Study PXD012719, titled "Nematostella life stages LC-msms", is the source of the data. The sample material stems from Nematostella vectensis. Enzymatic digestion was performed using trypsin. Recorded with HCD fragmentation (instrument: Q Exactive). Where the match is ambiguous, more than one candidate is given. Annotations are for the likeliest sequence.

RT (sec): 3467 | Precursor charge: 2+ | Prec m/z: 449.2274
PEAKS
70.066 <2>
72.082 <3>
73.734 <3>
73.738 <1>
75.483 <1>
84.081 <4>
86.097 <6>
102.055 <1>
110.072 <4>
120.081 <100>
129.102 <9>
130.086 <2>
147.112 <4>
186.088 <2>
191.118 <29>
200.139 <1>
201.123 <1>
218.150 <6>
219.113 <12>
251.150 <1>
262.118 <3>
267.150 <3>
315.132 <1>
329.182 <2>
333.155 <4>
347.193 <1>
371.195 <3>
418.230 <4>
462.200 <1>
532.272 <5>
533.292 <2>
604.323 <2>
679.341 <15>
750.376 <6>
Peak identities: 84.081 (imm. K-NH3); 102.055 (imm. E); 120.081 (imm. F); 129.102 (y1-H2O); 130.086 (y1-NH3); 147.112 (y1); 186.088 (NA internal); 191.118 (a2); 200.139 (y2-H2O); 201.123 (y2-NH3); 218.150 (y2); 219.113 (b2); 262.118 (FN internal); 315.132 (NAE internal); 329.182 (y3-H2O); 333.155 (AFN internal); 347.193 (y3); 418.230 (y4); 462.200 (FNAE internal); 532.272 (y5); 679.341 (y6); 750.376 (y7)
Assignment: FAFNAEAK
Confidence: 99%
Chemical formula: C42H60N10O12 | Theoretical neutral mass: 896.4392 Da | Error: +1.1 ppm | Matched intensity: 87% | Backbone bonds with an ion: 7 of 7 | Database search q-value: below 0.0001 | Species: Nematostella vectensis | Precursor neutral mass: 896.440 Da | Order not fixed by the main ion series: none